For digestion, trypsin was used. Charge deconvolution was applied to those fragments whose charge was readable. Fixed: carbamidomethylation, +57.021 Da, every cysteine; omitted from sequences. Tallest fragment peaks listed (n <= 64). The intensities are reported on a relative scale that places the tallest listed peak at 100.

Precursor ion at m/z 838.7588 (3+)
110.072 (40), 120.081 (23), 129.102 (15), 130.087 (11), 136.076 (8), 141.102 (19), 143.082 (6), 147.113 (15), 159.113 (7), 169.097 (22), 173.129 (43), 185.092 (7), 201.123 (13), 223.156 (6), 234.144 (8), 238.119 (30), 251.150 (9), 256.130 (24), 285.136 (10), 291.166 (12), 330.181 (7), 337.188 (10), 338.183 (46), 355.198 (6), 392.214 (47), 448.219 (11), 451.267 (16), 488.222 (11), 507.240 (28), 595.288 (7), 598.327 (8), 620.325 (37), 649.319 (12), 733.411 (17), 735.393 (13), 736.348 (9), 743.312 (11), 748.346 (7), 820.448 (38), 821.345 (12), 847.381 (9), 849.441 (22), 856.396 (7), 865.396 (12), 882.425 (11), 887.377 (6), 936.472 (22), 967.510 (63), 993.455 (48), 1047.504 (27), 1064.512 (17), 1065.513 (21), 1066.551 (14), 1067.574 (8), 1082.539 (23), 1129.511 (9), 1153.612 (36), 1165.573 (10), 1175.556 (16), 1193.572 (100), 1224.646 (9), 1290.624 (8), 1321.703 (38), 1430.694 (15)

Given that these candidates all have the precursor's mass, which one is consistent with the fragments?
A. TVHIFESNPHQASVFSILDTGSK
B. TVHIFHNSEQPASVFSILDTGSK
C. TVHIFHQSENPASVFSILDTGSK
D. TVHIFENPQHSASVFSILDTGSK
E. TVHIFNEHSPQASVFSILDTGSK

B, TVHIFHNSEQPASVFSILDTGSK. How many b and y ions match? 16 for A, 21 for B, 19 for C, 17 for D and 17 for E.

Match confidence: 99%
Labelled peaks:
* 147.113 = y1 +K
* 234.144 = y2 +S
* 291.166 = y3 +G
* 392.214 = y4 +T
* 507.240 = y5 +D
* 620.325 = y6 +L
* 733.411 = y7 +I
* 820.448 = y8 +S
* 967.510 = y9 +F
* 1153.612 = y11 +SV
* 1224.646 = y12 +A
* 1321.703 = y13 +P
* 201.123 = b2 +TV
* 338.183 = b3 +H
* 451.267 = b4 +I
* 735.393 = b6 +FH
* 849.441 = b7 +N
* 936.472 = b8 +S
* 1065.513 = b9 +E
* 1193.572 = b10 +Q
* 1290.624 = b11 +P
* 129.102 = y1-H2O
* 130.087 = y1-NH3
* 1047.504 = b9-H2O
* 1175.556 = b10-H2O
* 1430.694 = b13-H2O
* 882.425 = b16-H2O^2
* 173.129 = a2
* 1165.573 = a10
* 141.102 = PA-CO internal
* 169.097 = PA internal
* 223.156 = HI-CO internal
* 238.119 = PAS-H2O internal
* 251.150 = HI internal
* 256.130 = PAS internal
* 285.136 = FH internal
* 355.198 = PASV internal
* 110.072 = imm H
* 120.081 = imm F